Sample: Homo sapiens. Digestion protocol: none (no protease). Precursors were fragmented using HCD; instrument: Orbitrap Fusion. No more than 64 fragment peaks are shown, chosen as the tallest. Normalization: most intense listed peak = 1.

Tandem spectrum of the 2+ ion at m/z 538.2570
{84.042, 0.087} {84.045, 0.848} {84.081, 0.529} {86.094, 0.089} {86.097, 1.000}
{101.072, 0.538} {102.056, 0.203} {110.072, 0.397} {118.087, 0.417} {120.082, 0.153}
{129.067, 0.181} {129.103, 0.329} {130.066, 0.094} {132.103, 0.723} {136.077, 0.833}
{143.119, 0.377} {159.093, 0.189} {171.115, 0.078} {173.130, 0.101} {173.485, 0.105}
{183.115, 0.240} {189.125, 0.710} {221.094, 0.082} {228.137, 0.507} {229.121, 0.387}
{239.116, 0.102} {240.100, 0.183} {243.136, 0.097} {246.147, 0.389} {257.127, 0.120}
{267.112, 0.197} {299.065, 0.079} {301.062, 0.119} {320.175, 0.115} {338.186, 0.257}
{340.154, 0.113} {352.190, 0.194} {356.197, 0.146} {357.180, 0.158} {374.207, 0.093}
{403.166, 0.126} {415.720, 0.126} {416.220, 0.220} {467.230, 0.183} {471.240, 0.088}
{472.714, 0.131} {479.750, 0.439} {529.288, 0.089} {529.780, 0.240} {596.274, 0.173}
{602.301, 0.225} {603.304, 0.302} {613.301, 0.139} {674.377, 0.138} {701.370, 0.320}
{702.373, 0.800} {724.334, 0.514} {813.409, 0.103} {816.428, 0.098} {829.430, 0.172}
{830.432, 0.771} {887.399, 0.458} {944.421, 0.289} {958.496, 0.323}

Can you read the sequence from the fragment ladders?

The 2+ precursor ion, m/z 538.2570, has neutral mass 1074.499 Da.

y series, C-terminal residue first, counted from water plus a proton (19.018):
y1 132.103: +113.085 = L/I
y2 189.125: +57.022 = G
y3 352.190: +163.065 = Y
From the last y ion to the whole peptide (MH+): 723.32 = residues left unassigned

With a proton (1.007) as the starting point, the b ladder from the N-terminus reads:
b? 338.186: +337.179 = residues left unassigned
b? 467.230: +129.044 = E
b? 596.274: +129.044 = E
b? 724.334: +128.060 = Q
b? 887.399: +163.065 = Y
b? 944.421: +57.022 = G
Between the last b ion and the whole peptide (MH+ - H2O): 113.08 = L/I

These steps get as far as <337.179>EEQYGL, leaving the gaps open. Leu and Ile weigh the same, so both are written L.

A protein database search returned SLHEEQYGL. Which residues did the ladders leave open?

- SLH: calculated 337.175, observed 337.179
Calculated mass 1074.498 Da; observed 1074.499 Da.

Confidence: firm, 99%
Interpreted peaks:
84.045	E-H2O immonium
86.097	L/I immonium
101.072	Q immonium
102.056	E immonium
110.072	H immonium
132.103	y1
136.077	Y immonium
171.115	y2-H2O
173.130	a2
183.115	b2-H2O
189.125	y2
320.175	b3-H2O
338.186	b3
352.190	y3
467.230	b4
472.714	b8++
596.274	b5
724.334	b6
887.399	b7
944.421	b8
Probable second peptide in the scan: KASEWVQQV (2+, m/z 537.78): y1 118.087, y2 246.147, y3 374.207, b4 416.220, b5 602.301, b6 701.370, b7 829.430